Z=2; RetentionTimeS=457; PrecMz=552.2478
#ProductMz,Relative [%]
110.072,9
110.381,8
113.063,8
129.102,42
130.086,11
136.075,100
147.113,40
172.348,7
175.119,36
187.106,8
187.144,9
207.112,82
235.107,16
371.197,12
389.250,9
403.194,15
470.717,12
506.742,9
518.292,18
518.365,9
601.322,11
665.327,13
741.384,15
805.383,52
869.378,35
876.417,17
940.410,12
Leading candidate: YAGM(+15.99)M(+15.99)ETIR
ID confidence: very high, 99%
PTMs: oxidation on M4 and oxidation on M5 | Calculated monoisotopic mass: 1102.4787 Da | Intensity explained: 64% | Cleavages seen: 6 of 8 | From protein: Myosin-I heavy chain (myoI, Q9U1M8) | Residues: 605-613 | Measured neutral mass: 1102.481 Da | Residues whose order the peaks leave open: G3-M4, T7-I8
Fragment ions: 136.075 = immonium Y, 207.112 = a2, 805.383 = y7-CH4SO, 175.119 = y1, 869.378 = y7, 518.292 = y4, 876.417 = y8-CH4SO, 235.107 = b2, 665.327 = y5, 470.717 = y8^2+, 389.250 = y3

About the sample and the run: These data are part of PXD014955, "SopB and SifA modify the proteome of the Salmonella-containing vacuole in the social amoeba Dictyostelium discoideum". The study covers Dictyostelium discoideum and Salmonella enterica subsp. enterica serovar Typhimurium str. 14028S. Recorded for this sample: fraction: gel slice 4. The digestion used trypsin. Spectra were recorded on Q Exactive using HCD fragmentation.